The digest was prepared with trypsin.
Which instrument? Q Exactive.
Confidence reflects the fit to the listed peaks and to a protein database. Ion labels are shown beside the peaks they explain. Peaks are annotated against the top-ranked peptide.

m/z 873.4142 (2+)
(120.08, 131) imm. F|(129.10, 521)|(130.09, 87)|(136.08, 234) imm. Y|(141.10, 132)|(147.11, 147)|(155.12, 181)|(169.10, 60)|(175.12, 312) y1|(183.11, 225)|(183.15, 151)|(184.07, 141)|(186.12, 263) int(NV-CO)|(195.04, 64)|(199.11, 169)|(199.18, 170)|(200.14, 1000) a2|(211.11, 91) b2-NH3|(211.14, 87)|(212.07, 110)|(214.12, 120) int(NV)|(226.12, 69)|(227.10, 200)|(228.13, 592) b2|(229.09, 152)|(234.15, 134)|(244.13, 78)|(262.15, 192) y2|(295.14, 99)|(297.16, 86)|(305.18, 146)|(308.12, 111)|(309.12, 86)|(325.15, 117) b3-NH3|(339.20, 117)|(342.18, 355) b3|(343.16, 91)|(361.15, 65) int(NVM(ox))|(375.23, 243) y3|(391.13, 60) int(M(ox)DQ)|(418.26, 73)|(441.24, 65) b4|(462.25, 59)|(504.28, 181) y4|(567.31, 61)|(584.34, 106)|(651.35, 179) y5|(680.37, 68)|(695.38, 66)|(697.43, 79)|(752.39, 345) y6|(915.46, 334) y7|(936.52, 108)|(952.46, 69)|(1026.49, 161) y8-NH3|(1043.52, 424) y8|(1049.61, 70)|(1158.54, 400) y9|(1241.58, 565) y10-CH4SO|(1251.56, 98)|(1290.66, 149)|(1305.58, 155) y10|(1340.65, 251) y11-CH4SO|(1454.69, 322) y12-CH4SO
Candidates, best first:
1. NINVM(ox)DQYTFELSR (0.99)
Mods: oxidation on M5
Calculated monoisotopic mass: 1744.8090 Da
Error: +2.8 ppm
Matched intensity: 61%
Cleavages seen: 12 of 13
Order not fixed by the main ion series: N1-I2
Probably co-isolated: IIKDNLIIQNYIASK (2+), giving y1 at 147.11 | y2 at 234.15 | y3 at 305.18 | y4 at 418.26 | b5 at 584.34 | y6 at 695.38 | b6 at 697.43 | y8 at 936.52 | y9 at 1049.61